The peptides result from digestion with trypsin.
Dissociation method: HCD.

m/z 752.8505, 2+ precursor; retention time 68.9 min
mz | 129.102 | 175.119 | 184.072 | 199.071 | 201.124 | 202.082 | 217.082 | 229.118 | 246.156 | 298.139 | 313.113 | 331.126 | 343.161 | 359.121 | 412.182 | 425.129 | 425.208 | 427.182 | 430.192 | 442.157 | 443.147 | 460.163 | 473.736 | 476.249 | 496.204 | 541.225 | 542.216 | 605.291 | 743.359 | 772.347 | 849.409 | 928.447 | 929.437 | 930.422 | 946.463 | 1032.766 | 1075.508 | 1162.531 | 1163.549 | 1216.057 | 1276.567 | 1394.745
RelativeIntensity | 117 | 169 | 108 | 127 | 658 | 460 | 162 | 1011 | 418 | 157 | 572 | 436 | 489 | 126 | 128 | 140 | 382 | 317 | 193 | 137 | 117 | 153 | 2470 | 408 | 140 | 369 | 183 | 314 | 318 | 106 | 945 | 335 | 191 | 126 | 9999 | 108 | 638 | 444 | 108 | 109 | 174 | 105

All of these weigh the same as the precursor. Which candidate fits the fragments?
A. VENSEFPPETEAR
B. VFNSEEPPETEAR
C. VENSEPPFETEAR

It is C, VENSEPPFETEAR. Matched fragment ions of the b and y series: 12 for A, 5 for B and 14 for C.

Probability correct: 99%
Annotated peaks:
175.119 y1 +R
246.156 y2 +A
476.249 y4 +TE
605.291 y5 +E
849.409 y7 +PF
425.208 y7 2+
946.463 y8 +P
473.736 y8 2+
1075.508 y9 +E
1162.531 y10 +S
1276.567 y11 +N
229.118 b2 +VE
343.161 b3 +N
430.192 b4 +S
928.447 y8-H2O
929.437 y8-NH3
412.182 b4-H2O
541.225 b5-H2O
542.216 b5-NH3
201.124 a2
184.072 int(NS-H2O)
199.071 int(SE-H2O)
202.082 int(NS)
217.082 int(SE)
313.113 int(ENS-H2O)
331.126 int(ENS)